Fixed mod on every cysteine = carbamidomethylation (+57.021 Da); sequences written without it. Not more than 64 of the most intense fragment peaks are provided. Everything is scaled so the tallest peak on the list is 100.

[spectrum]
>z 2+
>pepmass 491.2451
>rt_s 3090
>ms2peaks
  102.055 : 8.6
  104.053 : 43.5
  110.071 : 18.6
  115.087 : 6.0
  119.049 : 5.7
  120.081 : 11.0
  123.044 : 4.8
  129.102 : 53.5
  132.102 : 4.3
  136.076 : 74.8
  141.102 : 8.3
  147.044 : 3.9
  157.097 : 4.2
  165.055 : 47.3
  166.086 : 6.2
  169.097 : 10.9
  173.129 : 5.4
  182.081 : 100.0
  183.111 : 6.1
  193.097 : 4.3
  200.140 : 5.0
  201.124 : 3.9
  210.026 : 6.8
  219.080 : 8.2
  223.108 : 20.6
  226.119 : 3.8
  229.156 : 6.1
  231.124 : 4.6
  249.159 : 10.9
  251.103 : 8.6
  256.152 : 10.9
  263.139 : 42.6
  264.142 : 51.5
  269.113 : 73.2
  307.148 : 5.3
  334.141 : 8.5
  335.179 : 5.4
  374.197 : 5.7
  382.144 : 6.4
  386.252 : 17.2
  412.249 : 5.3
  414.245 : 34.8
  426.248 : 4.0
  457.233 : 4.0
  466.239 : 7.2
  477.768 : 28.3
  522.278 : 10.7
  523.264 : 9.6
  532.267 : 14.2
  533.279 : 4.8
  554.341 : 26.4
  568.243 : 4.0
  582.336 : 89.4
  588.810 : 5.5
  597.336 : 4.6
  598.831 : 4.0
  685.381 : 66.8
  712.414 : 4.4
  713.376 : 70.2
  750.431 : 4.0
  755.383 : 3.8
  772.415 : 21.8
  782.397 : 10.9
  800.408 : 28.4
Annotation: [(182.081, "y1"), (269.113, "y2"), (568.243, "y5"), (414.245, "b4"), (256.152, "b5++"), (582.336, "b6"), (713.376, "b7"), (800.408, "b8"), (251.103, "y2-H2O"), (382.144, "y3-H2O"), (782.397, "b8-H2O"), (386.252, "a4"), (554.341, "a6"), (685.381, "a7"), (772.415, "a8"), (141.102, "internal PA-CO"), (169.097, "internal PA"), (173.129, "internal SI-CO"), (183.111, "internal SI-H2O"), (201.124, "internal SI"), (219.080, "internal MS"), (104.053, "Imm-M"), (136.076, "Imm-Y")]
Top hit: RGSIPAMSY
Probability correct: 99%
Calculated monoisotopic mass: 980.4750 Da; Mass error: +0.7 ppm; Explained intensity: 61%; Organism: Homo sapiens; Precursor neutral mass: 980.476 Da; Specificity: one end was not made by the enzyme

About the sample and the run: Sampled organism(s): Homo sapiens. Conditions of this sample: material: prefrontal cortex, sarkosyl-insoluble filament extract; clinical group: FTLD-TDP type C; extract: sarkosyl-insoluble, chymotrypsin digest; fraction: 3. Proteins were digested with chymotrypsin. MS instrument: Q Exactive Plus | fragmentation: HCD.